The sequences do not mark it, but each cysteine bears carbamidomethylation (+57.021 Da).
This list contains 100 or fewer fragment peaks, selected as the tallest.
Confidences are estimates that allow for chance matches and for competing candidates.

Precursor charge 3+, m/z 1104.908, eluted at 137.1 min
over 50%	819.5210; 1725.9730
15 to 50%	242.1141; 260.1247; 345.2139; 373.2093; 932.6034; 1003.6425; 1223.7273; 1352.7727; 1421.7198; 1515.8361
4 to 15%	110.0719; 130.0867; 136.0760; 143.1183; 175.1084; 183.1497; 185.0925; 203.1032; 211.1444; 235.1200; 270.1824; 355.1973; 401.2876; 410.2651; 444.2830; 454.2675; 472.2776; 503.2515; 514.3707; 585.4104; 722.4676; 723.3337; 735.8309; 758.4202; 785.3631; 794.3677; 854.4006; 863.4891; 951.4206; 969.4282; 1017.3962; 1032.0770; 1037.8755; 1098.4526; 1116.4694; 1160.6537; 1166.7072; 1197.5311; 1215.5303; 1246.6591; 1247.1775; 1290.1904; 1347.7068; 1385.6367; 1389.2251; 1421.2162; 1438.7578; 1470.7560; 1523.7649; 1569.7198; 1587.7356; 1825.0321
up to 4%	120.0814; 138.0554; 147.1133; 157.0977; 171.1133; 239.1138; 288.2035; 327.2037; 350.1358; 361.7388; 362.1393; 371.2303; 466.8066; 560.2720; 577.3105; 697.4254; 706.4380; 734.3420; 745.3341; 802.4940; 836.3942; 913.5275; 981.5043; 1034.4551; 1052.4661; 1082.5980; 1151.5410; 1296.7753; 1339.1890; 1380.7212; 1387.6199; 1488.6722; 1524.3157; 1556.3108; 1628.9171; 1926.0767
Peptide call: TTGIVM(ox)DSGDGVTHTVPIYEGYALPHAILRL
Estimated probability: 99%
Mods: oxidation on M6 | Chemical formula: C148H234N38O46S | Calculated monoisotopic mass: 3311.6860 Da | Explained intensity: 85% | Backbone bonds with an ion: 25 of 30 | Measured neutral mass: 3311.702 Da | Stretches of unproven order: S8-D10, G11-V12, R30-L31
Ions assigned: y2 (288.2035); y3 (401.2876); y4 (514.3707); y5 (585.4104); y6 (722.4676); y6^2 (361.7388); y7 (819.5210); y7^2 (410.2651); y8 (932.6034); y8^2 (466.8066); y9 (1003.6425); y10 (1166.7072); y11 (1223.7273); y12 (1352.7727); y13 (1515.8361); y13^2 (758.4202); y14 (1628.9171); y15 (1725.9730); y15^2 (863.4891); y16 (1825.0321); y17 (1926.0767); y18^2 (1032.0770); y19^2 (1082.5980); y21^2 (1160.6537); y24^2 (1290.1904); y25^2 (1347.7068); y26^2 (1421.2162); y27^2 (1470.7560); b2 (203.1032); b3 (260.1247); b4 (373.2093); b5 (472.2776); b7 (734.3420); b14 (1387.6199); b15 (1488.6722); b16 (1587.7356); b16^2 (794.3677); y7-NH3 (802.4940); y25-NH3^2 (1339.1890); y26-CH4SO^2 (1389.2251); y27-CH4SO^2 (1438.7578); b2-H2O (185.0925); b3-H2O (242.1141); b4-H2O (355.1973); b5-H2O (454.2675); b15-H2O^2 (735.8309); b16-H2O (1569.7198); b16-H2O^2 (785.3631); a2 (175.1084); a4 (345.2139); a5 (444.2830); internal GI-CO (143.1183); internal GV (157.0977); internal GI (171.1133); internal PI-CO (183.1497); internal PI (211.1444); internal PH (235.1200); internal TH (239.1138); internal GIV (270.1824); internal YEG (350.1358); internal VM(ox)D (362.1393); internal TGIV (371.2303); internal PIYE (503.2515); internal PIYEG (560.2720); internal PIYEGY (723.3337); imm. H (110.0719); imm. Y (136.0760); y26^2 M+1 (1421.7198)

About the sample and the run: Taxonomy: Homo sapiens. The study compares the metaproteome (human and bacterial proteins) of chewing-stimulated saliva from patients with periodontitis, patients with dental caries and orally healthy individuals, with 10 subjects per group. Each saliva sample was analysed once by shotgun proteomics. Fragmentation was done with HCD.